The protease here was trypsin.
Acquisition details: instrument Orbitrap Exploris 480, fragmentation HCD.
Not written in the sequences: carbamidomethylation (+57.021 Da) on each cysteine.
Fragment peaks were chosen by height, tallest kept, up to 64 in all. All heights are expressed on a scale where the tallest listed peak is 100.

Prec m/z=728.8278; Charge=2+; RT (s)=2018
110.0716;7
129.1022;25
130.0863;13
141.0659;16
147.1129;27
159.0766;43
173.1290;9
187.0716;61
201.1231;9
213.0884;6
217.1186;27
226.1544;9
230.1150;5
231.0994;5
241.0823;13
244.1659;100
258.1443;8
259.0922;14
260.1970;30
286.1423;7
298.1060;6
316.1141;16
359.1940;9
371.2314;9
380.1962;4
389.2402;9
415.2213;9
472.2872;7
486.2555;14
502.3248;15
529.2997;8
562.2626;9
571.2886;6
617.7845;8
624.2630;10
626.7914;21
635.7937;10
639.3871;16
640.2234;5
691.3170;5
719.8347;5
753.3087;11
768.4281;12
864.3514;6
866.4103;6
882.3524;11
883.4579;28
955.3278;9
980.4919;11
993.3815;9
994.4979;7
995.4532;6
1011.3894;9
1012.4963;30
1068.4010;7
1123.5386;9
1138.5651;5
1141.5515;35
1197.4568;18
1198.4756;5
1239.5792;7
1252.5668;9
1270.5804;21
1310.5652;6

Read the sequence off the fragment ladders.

Precursor: m/z 728.8278; charge: 2+; neutral mass: 1455.641 Da.

The y ions, taken from the C-terminus, build up from water plus a proton (19.018):
y1 147.1129: +128.0951 = K
y2 260.1970: +113.0841 = L/I
y3 389.2402: +129.0432 = E
y4 502.3248: +113.0846 = L/I
y5 639.3871: +137.0623 = H
y6 768.4281: +129.0410 = E
y7 883.4579: +115.0298 = D
y8 1012.4963: +129.0384 = E
y10 1270.5804: +258.0841 = possibly E + E
Difference between MH+ and the last y ion: 186.07 = possibly W, or A + D, or E + G

With a proton (1.007) as the starting point, the b ladder from the N-terminus reads:
b? 187.0716: +186.0643 = possibly W, or A + D, or E + G
b? 316.1141: +129.0425 = E
b? 955.3278: +639.2137 = an open gap
b? 1197.4568: +242.1290 = possibly E + L/I, or K + N
The whole peptide (MH+ - H2O) lies 241.18 above the last b ion, matching possibly K + L/I

From b 316.1141, y 1012.4963 and the neutral mass: 129.05 = E

Putting the steps together: [186.0643 Da]EEEDEHLELK. This is not a full sequence. Mass does not tell L from I, so L stands for either.

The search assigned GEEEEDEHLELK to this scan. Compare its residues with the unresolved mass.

186.0643: GE, 186.064 by calculation
The peptide's calculated mass is 1455.637 Da.

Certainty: 99%
Fragment annotation: 187.0716 [b2]; 159.0766 [a2]; 1012.4963 [y8]; 260.1970 [y2]; 883.4579 [y7]; 147.1129 [y1]; 129.1022 [y1-H2O]; 626.7914 [y10-H2O²⁺]; 1270.5804 [y10]; 1197.4568 [b10]; 316.1141 [b3]; 639.3871 [y5]; 502.3248 [y4]; 259.0922 [internal-EE]; 130.0863 [y1-NH3]; 241.0823 [internal-EE-H2O]; 768.4281 [y6]; 635.7937 [y10²⁺]; 1252.5668 [y10-H2O]; 389.2402 [y3]; 1123.5386 [y9-H2O]; 371.2314 [y3-H2O]; 562.2626 [y9-H2O²⁺]; 955.3278 [b8]; 110.0716 [imm. H]; 298.1060 [b3-H2O]; 231.0994 [internal-EE-CO]; 691.3170 [y11-H2O²⁺]; 380.1962 [internal-EHL]